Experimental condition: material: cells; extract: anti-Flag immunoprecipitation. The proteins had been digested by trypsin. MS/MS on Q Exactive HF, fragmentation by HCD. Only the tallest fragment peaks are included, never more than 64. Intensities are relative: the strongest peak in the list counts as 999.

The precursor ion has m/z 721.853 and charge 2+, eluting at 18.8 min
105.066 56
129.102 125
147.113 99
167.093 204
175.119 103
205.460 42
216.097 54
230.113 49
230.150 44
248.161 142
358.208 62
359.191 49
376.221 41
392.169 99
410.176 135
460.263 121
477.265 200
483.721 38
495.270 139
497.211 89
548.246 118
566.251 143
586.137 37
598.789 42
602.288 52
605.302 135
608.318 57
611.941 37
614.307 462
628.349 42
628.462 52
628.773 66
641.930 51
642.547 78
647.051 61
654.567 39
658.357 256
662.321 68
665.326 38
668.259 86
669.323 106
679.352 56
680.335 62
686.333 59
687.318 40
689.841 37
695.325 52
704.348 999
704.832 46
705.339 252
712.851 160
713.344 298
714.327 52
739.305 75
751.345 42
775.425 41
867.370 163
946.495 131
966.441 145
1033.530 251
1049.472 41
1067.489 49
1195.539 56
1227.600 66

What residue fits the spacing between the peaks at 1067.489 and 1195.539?
They sit 128.050 apart, and that matches glutamine (Q) (residue mass 128.059).

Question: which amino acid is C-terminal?
Lysine, symbol K.

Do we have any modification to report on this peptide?
Yes, modified as follows: carbamidomethylation on H3.

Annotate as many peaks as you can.
129.10 y1-H2O, 147.11 y1, 216.10 b2, 230.11 TQ internal, 230.15 y2-H2O, 248.16 y2, 358.21 y3-H2O, 359.19 y3-NH3, 376.22 y3, 392.17 b3-H2O, 410.18 b3, 477.27 y4, 483.72 b9++, 497.21 b4, 605.30 y11-H2O++, 614.31 y11++, 669.32 y12-H2O++, 712.85 p-H2O++, 713.34 p-NH3++, 739.31 b7, 775.43 y7, 867.37 b8, 946.50 y9, 966.44 b9, 1033.53 y10, 1049.47 b10-H2O, 1067.49 b10, 1195.54 b11, 1227.60 y11

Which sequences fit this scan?
SQH[Carbamidomethyl]SGNAQVTQTK
Est. probability: 90%